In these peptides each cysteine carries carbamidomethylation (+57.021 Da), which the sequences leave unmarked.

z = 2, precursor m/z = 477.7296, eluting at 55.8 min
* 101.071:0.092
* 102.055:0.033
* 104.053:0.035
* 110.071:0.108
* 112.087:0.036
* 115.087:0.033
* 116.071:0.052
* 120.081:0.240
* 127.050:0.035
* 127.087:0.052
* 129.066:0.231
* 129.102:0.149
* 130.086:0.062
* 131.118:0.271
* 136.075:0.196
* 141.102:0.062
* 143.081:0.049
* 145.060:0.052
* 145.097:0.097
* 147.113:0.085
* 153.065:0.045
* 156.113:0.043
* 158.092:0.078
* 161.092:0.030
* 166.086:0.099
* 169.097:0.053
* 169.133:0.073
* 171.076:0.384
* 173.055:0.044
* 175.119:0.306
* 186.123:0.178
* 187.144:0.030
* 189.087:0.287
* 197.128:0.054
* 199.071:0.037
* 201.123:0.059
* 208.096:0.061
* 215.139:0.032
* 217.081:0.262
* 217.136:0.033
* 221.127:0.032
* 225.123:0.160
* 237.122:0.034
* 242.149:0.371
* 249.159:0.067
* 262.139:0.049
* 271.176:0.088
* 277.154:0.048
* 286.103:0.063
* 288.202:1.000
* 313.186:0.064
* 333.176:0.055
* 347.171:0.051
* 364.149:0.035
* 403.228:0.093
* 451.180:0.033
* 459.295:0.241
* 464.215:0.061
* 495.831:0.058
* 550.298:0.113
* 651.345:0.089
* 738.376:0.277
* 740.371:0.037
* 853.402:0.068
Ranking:
1) TDSTFDLR, probability 0.99
Calculated monoisotopic mass: 953.4454 Da; Explained intensity: 42%; Measured neutral mass: 953.445 Da; Stretches of unproven order: none
Assigned peaks:
* 101.071:0.092 "n/a"
* 102.055:0.033 "n/a"
* 104.053:0.035 "n/a"
* 110.071:0.108 "n/a"
* 112.087:0.036 "immonium R-NH3"
* 115.087:0.033 "n/a"
* 116.071:0.052 "n/a"
* 120.081:0.240 "immonium F"
* 127.050:0.035 "n/a"
* 127.087:0.052 "n/a"
* 129.066:0.231 "n/a"
* 129.102:0.149 "n/a"
* 130.086:0.062 "n/a"
* 131.118:0.271 "n/a"
* 136.075:0.196 "n/a"
* 141.102:0.062 "n/a"
* 143.081:0.049 "n/a"
* 145.060:0.052 "n/a"
* 145.097:0.097 "n/a"
* 147.113:0.085 "n/a"
* 153.065:0.045 "n/a"
* 156.113:0.043 "n/a"
* 158.092:0.078 "y1-NH3"
* 161.092:0.030 "n/a"
* 166.086:0.099 "n/a"
* 169.097:0.053 "n/a"
* 169.133:0.073 "n/a"
* 171.076:0.384 "n/a"
* 173.055:0.044 "n/a"
* 175.119:0.306 "y1"
* 186.123:0.178 "n/a"
* 187.144:0.030 "n/a"
* 189.087:0.287 "a2"
* 197.128:0.054 "n/a"
* 199.071:0.037 "b2-H2O"
* 201.123:0.059 "n/a"
* 208.096:0.061 "n/a"
* 215.139:0.032 "n/a"
* 217.081:0.262 "b2"
* 217.136:0.033 "n/a"
* 221.127:0.032 "n/a"
* 225.123:0.160 "n/a"
* 237.122:0.034 "n/a"
* 242.149:0.371 "n/a"
* 249.159:0.067 "n/a"
* 262.139:0.049 "n/a"
* 271.176:0.088 "y2-NH3"
* 277.154:0.048 "n/a"
* 286.103:0.063 "b3-H2O"
* 288.202:1.000 "y2"
* 313.186:0.064 "n/a"
* 333.176:0.055 "n/a"
* 347.171:0.051 "n/a"
* 364.149:0.035 "internal TFD"
* 403.228:0.093 "y3"
* 451.180:0.033 "internal DSTF"
* 459.295:0.241 "n/a"
* 464.215:0.061 "n/a"
* 495.831:0.058 "n/a"
* 550.298:0.113 "y4"
* 651.345:0.089 "y5"
* 738.376:0.277 "y6"
* 740.371:0.037 "n/a"
* 853.402:0.068 "y7"

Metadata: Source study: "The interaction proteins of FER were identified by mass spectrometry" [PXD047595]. Species of origin: Arabidopsis thaliana. Conditions of this sample: genotype: FER-GFP transgenic; treatment: FER-GFP pull-down. Enzymatic digestion was performed using trypsin. Instrument = Q Exactive Plus; fragmentation = HCD.